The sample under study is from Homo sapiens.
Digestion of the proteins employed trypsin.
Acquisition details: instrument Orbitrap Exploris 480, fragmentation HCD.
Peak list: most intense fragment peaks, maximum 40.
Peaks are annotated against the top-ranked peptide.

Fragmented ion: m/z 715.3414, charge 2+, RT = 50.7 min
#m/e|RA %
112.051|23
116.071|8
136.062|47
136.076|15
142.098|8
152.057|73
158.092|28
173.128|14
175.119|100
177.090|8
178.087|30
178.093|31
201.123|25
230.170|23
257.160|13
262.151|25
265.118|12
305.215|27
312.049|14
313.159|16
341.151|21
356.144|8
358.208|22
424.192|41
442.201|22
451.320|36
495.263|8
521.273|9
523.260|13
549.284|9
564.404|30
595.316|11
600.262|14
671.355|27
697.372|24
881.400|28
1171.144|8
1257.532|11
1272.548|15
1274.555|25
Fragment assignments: y1 at 175.119, y2 at 262.151, y7 at 881.400, b2 at 549.284, y1-NH3 at 158.092, y5-NH3 at 600.262, int(PEE) at 356.144, Y immonium at 136.076, intact tag at 305.215
Best candidate: [TMTpro]-EDTYPEESR (90%)
Mods: a TMTpro tag on the N-terminus
Chemical formula: C54[13C]7H93N13[15N]2O24
Precursor mass error: -0.8 ppm
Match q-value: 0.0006
Source protein: Zinc finger CCCH domain-containing protein 13 (ZC3H13, Q5T200)
Protein positions: 519-527
Taxon: Homo sapiens
Measured neutral mass: 1428.668 Da
Order not fixed by the main ion series: E1-D2, T3-E7